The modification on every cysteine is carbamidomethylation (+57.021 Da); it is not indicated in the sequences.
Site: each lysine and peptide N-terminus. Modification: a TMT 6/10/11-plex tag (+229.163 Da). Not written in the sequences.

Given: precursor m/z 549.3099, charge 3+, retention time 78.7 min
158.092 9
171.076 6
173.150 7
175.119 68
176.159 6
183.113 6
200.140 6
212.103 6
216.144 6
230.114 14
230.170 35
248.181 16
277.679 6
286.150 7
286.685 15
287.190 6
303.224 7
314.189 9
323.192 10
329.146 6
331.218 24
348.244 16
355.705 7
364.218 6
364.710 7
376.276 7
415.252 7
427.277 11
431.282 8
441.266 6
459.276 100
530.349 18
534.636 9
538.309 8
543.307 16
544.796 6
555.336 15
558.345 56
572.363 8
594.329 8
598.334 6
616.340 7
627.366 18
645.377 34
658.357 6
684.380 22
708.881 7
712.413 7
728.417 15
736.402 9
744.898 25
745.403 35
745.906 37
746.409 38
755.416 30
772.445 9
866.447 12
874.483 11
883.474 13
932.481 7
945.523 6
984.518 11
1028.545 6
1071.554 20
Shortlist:
  TQVSTQAEQLRR: 0.99
Modifications: only the fixed ones
Precursor mass error: -1.9 ppm
Share of listed intensity explained: 65%
Cleavages seen: 8 of 11
Precursor neutral mass: 1644.908 Da
Order not shown by the fragments: T5-Q6, Q9-R11
Fragment assignments:
ion	m/z
y1	175.12
y4	572.36
y4++	286.69
y6	772.45
y9++	544.80
y10++	594.33
y11++	658.36
b1	331.22
b2	459.28
b3	558.35
b4	645.38
b6	874.48
b7	945.52
b11++	736.40
y1-NH3	158.09
y3-NH3	427.28
y4-NH3	555.34
y5-NH3	684.38
y6-NH3	755.42
y7-NH3	883.47
y8-NH3	984.52
y9-NH3	1071.55
b2-H2O	441.27
b4-H2O	627.37
b5-H2O	728.42
a1	303.22
a2	431.28
a3	530.35
prec-H2O+++	543.31
TQ-H2O internal	212.10
TQ internal	230.11
QAE internal	329.15
tag ion	230.17

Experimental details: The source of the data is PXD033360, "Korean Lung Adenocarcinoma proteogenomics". This one is from Homo sapiens. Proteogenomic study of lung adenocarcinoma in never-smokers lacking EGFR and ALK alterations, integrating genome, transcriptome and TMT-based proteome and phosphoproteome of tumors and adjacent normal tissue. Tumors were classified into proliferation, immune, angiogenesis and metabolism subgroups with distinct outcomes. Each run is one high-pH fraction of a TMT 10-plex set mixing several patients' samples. Conditions of this sample: material: lung tissue; clinical group: never-smoker lung adenocarcinoma without EGFR or ALK alteration; extract: tryptic peptides, high-pH reversed-phase fraction, global proteome; fraction: 5. The proteins had been digested by trypsin. MS instrument: Q Exactive | fragmentation: HCD.